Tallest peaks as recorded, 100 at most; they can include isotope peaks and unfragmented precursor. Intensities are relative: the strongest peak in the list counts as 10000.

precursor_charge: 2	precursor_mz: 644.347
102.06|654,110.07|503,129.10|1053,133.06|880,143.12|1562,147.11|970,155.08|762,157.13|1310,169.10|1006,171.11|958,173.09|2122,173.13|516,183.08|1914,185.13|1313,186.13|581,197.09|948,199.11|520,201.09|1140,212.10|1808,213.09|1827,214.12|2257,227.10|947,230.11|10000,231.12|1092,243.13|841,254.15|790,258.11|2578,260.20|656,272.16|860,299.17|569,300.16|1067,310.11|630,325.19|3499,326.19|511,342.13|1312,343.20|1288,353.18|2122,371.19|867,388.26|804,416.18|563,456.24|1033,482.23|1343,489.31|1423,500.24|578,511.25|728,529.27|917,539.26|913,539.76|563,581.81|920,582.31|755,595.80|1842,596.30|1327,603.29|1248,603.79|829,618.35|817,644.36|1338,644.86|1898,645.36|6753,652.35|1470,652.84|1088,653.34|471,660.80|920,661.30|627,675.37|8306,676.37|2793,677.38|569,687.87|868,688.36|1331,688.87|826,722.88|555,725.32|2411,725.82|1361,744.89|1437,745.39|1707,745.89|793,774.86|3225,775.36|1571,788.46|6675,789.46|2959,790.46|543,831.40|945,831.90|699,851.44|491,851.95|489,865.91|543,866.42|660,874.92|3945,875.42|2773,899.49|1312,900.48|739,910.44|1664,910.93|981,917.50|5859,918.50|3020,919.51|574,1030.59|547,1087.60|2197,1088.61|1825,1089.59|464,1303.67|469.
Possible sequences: {"EAGLELGETGAIK": "secure"}
Monoisotopic mass: 1286.6718 Da
Backbone bonds with an ion: 10 of 12
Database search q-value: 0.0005
Neutral mass: 1286.679 Da
Order not shown by the fragments: E1-A2, G10-A11
Assignments:
m/z 147.11: y1
m/z 260.20: y2
m/z 388.26: y4
m/z 489.31: y5
m/z 618.35: y6
m/z 675.37: y7
m/z 788.46: y8
m/z 917.50: y9
m/z 1030.59: y10
m/z 1087.60: y11
m/z 201.09: b2
m/z 258.11: b3
m/z 371.19: b4
m/z 500.24: b5
m/z 129.10: y1-H2O
m/z 899.49: y9-H2O
m/z 183.08: b2-H2O
m/z 353.18: b4-H2O
m/z 482.23: b5-H2O
m/z 102.06: a1
m/z 173.09: a2
m/z 230.11: a3
m/z 343.20: a4
m/z 143.12: int. GL-CO
m/z 157.13: int. AI-CO
m/z 171.11: int. GL
m/z 185.13: int. AI
m/z 243.13: int. LE
m/z 300.16: int. GLE
m/z 231.12: a3 isotope
m/z 676.37: y7 isotope
m/z 677.38: y7 2nd isotope
m/z 789.46: y8 isotope
m/z 790.46: y8 2nd isotope
m/z 918.50: y9 isotope
m/z 919.51: y9 2nd isotope
m/z 1088.61: y11 isotope

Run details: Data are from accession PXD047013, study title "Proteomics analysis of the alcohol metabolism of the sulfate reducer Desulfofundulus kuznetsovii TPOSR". This sample is of Desulfofundulus sp. TPOSR origin. Sample details: strain: TPOSR (DSM 110707); genome: GCF_011393055.1; material: cells; time: mid-exponential phase. Digestion protease: trypsin. The instrument was Orbitrap Exploris 480, and the fragmentation method was HCD.